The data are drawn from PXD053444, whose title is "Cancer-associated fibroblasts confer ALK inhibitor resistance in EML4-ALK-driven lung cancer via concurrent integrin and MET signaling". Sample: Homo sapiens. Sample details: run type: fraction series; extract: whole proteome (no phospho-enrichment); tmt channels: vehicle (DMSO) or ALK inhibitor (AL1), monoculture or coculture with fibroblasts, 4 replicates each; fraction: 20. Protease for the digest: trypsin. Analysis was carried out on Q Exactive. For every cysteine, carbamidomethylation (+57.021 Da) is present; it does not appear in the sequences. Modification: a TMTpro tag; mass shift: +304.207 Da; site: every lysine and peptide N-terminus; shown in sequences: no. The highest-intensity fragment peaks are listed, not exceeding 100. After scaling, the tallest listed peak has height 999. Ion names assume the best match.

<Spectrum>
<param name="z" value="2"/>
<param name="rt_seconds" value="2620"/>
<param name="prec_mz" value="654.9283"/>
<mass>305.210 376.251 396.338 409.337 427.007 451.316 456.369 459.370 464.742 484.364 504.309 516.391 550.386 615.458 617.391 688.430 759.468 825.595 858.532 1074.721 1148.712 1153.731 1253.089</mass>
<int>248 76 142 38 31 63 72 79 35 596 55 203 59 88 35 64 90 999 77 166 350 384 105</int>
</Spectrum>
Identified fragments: {"451.316": "y1 +K", "550.386": "y2 +V", "376.251": "b1 +A", "504.309": "b2 +Q", "617.391": "b3 +L", "688.430": "b4 +A", "759.468": "b5 +A", "858.532": "b6 +V"}
Top candidate: AQLAAVK
Match confidence: 0.90
Lower-ranked matches: none in contention
Modifications: only the fixed ones; Calculated mass: 1307.8422 Da; Error: -0.1 ppm; Backbone bonds with an ion: 6 of 6; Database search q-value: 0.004; From protein: HEAT repeat-containing protein 5A (HEATR5A, Q86XA9); Residues: 371-377; Protein's organism: Homo sapiens; Precursor neutral mass: 1307.842 Da; Order not fixed by the main ion series: none